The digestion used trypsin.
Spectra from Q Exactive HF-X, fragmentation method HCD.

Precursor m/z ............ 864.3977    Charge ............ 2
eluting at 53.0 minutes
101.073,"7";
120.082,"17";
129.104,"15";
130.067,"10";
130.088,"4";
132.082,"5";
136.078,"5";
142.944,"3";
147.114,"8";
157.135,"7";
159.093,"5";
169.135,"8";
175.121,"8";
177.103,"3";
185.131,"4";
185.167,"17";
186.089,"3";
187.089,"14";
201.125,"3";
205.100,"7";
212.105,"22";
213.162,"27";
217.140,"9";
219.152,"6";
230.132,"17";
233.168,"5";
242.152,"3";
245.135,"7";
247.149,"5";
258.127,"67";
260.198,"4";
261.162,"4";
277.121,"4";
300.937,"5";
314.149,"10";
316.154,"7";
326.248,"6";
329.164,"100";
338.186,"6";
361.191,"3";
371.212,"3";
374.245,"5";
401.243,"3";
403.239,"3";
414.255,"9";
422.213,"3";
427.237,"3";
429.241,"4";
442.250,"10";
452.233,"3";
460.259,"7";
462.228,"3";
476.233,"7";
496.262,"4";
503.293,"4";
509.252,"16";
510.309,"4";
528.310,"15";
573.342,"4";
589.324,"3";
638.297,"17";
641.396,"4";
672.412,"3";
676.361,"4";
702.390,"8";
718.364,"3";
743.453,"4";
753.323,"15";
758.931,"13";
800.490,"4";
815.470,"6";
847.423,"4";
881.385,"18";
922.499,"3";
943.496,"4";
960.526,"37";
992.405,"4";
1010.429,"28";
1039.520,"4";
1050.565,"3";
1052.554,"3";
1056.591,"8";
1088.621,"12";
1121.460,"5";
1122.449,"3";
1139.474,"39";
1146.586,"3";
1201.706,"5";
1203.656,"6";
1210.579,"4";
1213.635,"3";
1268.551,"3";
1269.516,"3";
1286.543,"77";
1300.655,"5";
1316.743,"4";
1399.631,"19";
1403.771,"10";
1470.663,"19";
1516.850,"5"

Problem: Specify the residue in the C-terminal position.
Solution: Arginine, symbol R.

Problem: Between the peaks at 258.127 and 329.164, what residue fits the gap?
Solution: Between the peaks lies a gap of 71.037, matching alanine (A), for which the residue mass is 71.037.

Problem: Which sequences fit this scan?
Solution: {"AWAIFEEQDEGNYR": "99%"}

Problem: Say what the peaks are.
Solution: {"imm(Q)": 101.073, "imm(F)": 120.082, "imm(Y)": 136.078, "int(AI-CO)": 157.135, "imm(W)": 159.093, "y1": 175.121, "int(AI)": 185.131, "a2": 230.132, "int(IF-CO)": 233.168, "b2": 258.127, "int(IF)": 261.162, "int(FE)": 277.121, "b3": 329.164, "y2": 338.186, "int(WAI)": 371.212, "a4": 414.255, "b4": 442.250, "y3": 452.233, "y4": 509.252, "b5": 589.324, "y5": 638.297, "b6": 718.364, "y6": 753.323, "y7": 881.385, "y8": 1010.429, "y9-H2O": 1121.460, "y9-NH3": 1122.449, "y9": 1139.474, "y10-NH3": 1269.516, "y10": 1286.543, "y11": 1399.631, "y12": 1470.663}
Likely co-fragmented peptide: VIISDIKPFNVENLK (2+, m/z 865.01): y1 147.114, b2 213.162, y2 260.198, b3 326.248, y3 374.245, b5 528.310, b6 641.396, y8 960.526, y9 1088.621, y10 1201.706, y11 1316.743, y12 1403.771, y13 1516.850